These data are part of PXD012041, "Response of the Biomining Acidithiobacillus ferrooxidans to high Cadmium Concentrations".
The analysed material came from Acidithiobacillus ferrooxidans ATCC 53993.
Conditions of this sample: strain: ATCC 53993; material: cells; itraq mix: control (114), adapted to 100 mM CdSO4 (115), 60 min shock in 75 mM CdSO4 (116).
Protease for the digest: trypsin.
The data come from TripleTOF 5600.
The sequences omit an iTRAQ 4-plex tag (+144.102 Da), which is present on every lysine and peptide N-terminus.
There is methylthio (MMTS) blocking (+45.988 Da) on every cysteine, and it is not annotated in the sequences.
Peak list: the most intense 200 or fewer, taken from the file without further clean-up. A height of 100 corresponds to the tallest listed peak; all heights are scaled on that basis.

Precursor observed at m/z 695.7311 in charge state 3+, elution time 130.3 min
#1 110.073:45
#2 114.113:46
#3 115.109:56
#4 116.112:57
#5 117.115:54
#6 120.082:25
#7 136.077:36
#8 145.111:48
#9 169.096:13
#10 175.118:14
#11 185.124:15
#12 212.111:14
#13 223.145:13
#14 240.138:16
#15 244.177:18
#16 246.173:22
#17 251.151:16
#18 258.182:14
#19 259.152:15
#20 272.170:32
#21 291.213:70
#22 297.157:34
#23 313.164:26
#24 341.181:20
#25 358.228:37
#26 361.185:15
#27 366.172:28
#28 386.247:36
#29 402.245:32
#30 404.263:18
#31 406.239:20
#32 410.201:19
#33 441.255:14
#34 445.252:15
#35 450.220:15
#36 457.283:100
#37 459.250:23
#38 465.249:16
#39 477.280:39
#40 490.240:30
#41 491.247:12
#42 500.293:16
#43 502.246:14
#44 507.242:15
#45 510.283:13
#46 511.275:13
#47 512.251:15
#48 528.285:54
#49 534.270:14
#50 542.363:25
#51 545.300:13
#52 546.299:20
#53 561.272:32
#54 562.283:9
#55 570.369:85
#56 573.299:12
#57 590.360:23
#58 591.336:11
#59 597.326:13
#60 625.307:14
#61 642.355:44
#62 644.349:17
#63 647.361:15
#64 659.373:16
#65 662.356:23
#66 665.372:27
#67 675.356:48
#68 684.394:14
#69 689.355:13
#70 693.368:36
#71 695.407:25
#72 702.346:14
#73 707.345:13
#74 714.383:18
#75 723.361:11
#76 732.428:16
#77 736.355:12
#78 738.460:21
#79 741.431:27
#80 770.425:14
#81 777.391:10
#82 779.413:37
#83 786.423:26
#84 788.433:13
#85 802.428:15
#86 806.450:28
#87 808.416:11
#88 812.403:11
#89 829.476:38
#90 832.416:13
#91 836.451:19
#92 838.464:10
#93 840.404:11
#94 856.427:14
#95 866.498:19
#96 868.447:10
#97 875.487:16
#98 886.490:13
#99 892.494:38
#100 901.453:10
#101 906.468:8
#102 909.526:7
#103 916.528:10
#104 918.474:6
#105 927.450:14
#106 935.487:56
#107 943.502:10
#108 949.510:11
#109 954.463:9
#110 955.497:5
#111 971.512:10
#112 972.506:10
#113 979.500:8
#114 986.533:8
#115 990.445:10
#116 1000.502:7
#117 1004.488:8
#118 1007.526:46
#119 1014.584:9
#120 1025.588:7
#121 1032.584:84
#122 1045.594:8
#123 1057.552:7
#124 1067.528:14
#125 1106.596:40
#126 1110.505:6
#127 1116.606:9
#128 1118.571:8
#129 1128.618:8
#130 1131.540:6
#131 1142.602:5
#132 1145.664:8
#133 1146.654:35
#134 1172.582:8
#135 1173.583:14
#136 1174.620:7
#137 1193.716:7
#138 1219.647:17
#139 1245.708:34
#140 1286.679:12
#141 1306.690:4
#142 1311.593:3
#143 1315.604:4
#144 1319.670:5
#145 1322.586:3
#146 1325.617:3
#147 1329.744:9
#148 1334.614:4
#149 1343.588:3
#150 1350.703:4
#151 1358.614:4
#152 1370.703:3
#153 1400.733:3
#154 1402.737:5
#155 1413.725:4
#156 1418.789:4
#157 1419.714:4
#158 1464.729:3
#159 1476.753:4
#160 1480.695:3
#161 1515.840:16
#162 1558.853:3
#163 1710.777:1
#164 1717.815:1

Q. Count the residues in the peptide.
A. It has 17 residues.

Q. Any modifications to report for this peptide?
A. No, none.

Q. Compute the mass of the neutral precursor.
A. 2084.171 Da [(m/z − 1.00728) × 3].

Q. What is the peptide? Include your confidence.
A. LQALPAQIVDLHLQEPR, very strong, 99%

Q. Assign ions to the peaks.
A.
immonium H 110.073
reporter ion 114.113
reporter ion 115.109
reporter ion 116.112
reporter ion 117.115
y1 175.118
y2 272.170
int PAQ 297.157
y5-17^2 313.164
b2 386.247
b3 457.283
y4-17 512.251
b4 570.369
y5 642.355
y11-18^2 665.372
b6 738.460
y6 779.413
y14-17^2 806.450
y7 892.494
y8 1007.526
y9 1106.596
y12 1418.789
y13 1515.840